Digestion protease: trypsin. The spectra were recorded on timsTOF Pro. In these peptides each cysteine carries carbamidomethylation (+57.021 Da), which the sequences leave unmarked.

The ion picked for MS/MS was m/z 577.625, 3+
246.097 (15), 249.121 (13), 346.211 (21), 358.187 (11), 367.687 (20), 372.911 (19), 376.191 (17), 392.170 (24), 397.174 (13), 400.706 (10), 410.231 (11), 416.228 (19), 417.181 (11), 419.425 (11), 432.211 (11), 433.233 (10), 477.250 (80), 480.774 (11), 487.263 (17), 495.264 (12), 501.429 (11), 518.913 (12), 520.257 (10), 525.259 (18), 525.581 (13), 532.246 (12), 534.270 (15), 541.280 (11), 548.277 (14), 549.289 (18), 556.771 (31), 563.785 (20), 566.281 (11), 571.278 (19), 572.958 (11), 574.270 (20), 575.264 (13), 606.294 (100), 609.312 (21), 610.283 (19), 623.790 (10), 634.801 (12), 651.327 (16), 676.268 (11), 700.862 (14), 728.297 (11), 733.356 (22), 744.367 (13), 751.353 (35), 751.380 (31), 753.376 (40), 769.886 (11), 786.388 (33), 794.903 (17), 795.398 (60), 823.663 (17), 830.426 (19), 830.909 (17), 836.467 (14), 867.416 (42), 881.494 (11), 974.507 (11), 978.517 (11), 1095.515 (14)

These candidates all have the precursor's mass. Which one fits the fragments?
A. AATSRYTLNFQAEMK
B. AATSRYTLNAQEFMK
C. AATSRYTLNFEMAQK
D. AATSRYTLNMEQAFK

AATSRYTLNFEMAQK, choice C. How many b and y ions does each candidate match? 11 for A, 10 for B, 13 for C and 10 for D.

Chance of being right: 99%
Labelled peaks:
| m/z | ion |
|---|---|
| 346.211 | y3 |
| 367.687 | b7-NH3 2+ |
| 376.191 | b7 2+ |
| 416.228 | ATSR internal |
| 477.250 | y4 |
| 487.263 | b5 |
| 541.280 | y9 2+ |
| 606.294 | y5 |
| 700.862 | y11 2+ |
| 733.356 | b7-H2O |
| 744.367 | y12 2+ |
| 751.380 | b7 |
| 753.376 | y6 |
| 786.388 | y13-NH3 2+ |
| 794.903 | y13 2+ |
| 830.426 | y14 2+ |
| 867.416 | y7 |
| 978.517 | b9 |